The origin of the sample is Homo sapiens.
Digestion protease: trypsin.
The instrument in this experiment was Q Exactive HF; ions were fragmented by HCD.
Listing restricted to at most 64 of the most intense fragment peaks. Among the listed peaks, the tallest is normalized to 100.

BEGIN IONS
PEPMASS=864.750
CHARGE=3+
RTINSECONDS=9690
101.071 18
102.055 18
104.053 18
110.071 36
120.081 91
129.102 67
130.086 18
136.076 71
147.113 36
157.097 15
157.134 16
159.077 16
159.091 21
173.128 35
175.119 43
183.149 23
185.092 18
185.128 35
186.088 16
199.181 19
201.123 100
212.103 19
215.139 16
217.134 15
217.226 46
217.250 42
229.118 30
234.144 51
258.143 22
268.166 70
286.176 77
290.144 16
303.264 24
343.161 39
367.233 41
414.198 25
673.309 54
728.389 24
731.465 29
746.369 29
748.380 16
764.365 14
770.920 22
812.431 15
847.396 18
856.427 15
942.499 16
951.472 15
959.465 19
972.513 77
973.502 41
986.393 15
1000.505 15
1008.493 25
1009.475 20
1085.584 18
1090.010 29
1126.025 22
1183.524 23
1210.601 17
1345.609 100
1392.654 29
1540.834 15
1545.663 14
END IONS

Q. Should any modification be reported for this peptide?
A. Negative.

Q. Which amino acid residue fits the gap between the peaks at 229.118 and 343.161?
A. The interval measures 114.043 and matches asparagine (N), residue mass 114.043.

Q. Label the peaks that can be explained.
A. 175.12 -> y1 +R | 290.14 -> y2 +D | 728.39 -> y6 | 972.51 -> y8 +PF | 1540.83 -> y13 | 770.92 -> y13++ | 951.47 -> y16++ +CEE | 1008.49 -> y17++ +N | 1090.01 -> y18++ +Y | 229.12 -> b2 +DI | 343.16 -> b3 +N | 414.20 -> b4 +A | 201.12 -> a2 | 102.06 -> E immonium | 120.08 -> F immonium | 136.08 -> Y immonium

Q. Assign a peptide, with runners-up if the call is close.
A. {"DINAYNCEEPTEKLPFPIIDDR": 0.99}

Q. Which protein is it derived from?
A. Peroxiredoxin-6 (PRDX6, P30041), residues 85 to 106.

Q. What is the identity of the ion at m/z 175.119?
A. mz=175.119; ion=y1; description=the last residue (R), charge 1+

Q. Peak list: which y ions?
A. y1, y2, y6, y8, y13, y16, y17 and y18.